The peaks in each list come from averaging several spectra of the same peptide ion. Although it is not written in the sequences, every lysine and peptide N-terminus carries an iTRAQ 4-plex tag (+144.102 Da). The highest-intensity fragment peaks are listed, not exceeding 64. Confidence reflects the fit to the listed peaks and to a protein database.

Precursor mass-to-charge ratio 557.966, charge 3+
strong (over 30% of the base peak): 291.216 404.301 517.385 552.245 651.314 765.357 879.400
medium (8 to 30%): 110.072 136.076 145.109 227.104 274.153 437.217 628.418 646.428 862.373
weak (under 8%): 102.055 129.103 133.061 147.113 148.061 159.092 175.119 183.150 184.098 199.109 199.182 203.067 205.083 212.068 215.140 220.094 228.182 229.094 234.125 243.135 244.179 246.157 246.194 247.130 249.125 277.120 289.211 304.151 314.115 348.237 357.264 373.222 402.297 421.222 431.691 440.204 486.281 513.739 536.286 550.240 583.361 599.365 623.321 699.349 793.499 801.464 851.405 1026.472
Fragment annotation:
immonium E	102.055
immonium Y	136.076
intact tag	145.109
int. EL-CO	215.140
int. NN	229.094
int. EL	243.135
a1	246.157
int. FE-CO	249.125
b1	274.153
int. FE	277.120
y1	291.216
y2	404.301
b2	437.217
y3	517.385
b3	552.245
a4	623.321
y4-H2O	628.418
y4	646.428
b4	651.314
b5	765.357
y5	793.499
a6	851.405
b6-NH3	862.373
b6	879.400
b7	1026.472
Interpretation: EYDVNNFELIK
Match confidence: 99%
Mods: only the fixed ones; Elemental formula: C71[13C]6H118N16[15N]2O23; Calculated monoisotopic mass: 1670.8759 Da; Stretches of unproven order: none

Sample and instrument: Sample from Plasmodium falciparum. How were the ions fragmented? By HCD.